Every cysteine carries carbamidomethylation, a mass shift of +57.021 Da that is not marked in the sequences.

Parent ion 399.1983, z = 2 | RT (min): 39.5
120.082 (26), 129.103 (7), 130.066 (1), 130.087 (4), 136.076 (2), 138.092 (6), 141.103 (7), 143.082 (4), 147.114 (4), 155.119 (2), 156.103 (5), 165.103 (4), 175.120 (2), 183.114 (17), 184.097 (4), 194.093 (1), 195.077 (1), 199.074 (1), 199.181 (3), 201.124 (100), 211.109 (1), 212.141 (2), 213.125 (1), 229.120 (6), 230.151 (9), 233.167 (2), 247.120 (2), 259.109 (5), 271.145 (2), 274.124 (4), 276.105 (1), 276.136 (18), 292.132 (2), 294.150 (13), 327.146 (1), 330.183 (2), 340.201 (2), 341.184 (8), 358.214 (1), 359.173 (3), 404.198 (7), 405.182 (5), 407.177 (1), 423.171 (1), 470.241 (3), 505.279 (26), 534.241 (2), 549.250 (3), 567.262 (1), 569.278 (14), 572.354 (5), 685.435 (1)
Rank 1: DLFQM[Oxidation]K
ID confidence: 0.75
Other candidates: anything else [0.25]
Neutral mass: 796.382 Da
What each peak is:
120.082 26 Imm-F
129.103 7 y1-H2O
130.066 1 ?
130.087 4 y1-NH3
136.076 2 ?
138.092 6 ?
141.103 7 ?
143.082 4 ?
147.114 4 y1
155.119 2 ?
156.103 5 ?
165.103 4 ?
175.120 2 ?
183.114 17 ?
184.097 4 ?
194.093 1 ?
195.077 1 ?
199.074 1 ?
199.181 3 ?
201.124 100 a2
211.109 1 b2-H2O
212.141 2 ?
213.125 1 ?
229.120 6 b2
230.151 9 y2-CH4SO
233.167 2 ?
247.120 2 ?
259.109 5 ?
271.145 2 ?
274.124 4 ?
276.105 1 ?
276.136 18 y2-H2O
292.132 2 ?
294.150 13 y2
327.146 1 ?
330.183 2 ?
340.201 2 ?
341.184 8 ?
358.214 1 ?
359.173 3 ?
404.198 7 y3-H2O
405.182 5 y3-NH3
407.177 1 ?
423.171 1 internal FQM[Oxidation]
470.241 3 ?
505.279 26 y4-CH4SO
534.241 2 ?
549.250 3 ?
567.262 1 ?
569.278 14 y4
572.354 5 ?
685.435 1 ?

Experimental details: Sampled organism(s): Homo sapiens. Peptides were produced with trypsin as the protease. The method of fragmentation was HCD.